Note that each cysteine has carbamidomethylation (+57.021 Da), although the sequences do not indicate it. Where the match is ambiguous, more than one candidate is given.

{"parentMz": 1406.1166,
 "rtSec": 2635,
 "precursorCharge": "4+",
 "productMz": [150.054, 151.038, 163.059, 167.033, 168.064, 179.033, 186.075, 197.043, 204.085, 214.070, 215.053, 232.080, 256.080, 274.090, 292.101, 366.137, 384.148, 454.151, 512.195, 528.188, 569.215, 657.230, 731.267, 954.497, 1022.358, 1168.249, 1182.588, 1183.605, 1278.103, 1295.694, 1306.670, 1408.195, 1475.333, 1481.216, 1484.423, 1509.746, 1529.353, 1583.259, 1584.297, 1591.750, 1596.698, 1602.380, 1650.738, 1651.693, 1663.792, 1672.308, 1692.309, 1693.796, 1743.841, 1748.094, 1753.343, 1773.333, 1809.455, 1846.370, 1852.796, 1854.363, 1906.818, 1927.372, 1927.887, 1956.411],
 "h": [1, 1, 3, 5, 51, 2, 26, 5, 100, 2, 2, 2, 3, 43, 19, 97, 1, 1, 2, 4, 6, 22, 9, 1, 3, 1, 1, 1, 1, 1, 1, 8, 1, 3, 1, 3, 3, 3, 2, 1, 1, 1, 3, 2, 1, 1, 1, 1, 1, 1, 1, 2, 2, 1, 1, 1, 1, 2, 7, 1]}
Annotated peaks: -
Interpretation: unknown
Observed mass: 5620.437 Da

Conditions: The proteins had been digested by trypsin. The peptide ions were fragmented by HCD.